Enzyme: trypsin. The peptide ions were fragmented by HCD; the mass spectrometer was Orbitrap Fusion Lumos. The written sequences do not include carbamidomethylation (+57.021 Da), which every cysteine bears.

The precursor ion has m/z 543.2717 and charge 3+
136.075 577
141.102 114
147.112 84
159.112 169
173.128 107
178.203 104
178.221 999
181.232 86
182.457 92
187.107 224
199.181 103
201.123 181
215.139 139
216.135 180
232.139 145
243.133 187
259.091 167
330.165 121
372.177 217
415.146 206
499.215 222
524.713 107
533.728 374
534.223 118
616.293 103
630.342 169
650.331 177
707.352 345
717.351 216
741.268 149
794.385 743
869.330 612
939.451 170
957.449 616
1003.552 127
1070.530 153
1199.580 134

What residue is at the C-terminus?
The residue is lysine (K).

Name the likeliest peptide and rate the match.
VSLEEIYSGCTK(+114.04)K
Posterior probability: 95%

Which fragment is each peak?
147.112 y1+ | 650.331 y4+ | 707.352 y5+ | 794.385 y6+ | 957.449 y7+ | 1070.530 y8+ | 1199.580 y9+ | 187.107 b2+ | 159.112 a2+ | 330.165 internal-SLE | 372.177 internal-LEE | 136.075 Y immonium

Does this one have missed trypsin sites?
No, none.

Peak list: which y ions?
y1, y4, y5, y6, y7, y8 and y9.

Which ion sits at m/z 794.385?
The ion at m/z 794.385 is y6+, corresponding to the last 6 residues (SGCTKK), charge 1+.

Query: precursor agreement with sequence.
Error +0.6 ppm vs. calculated m/z 543.2714.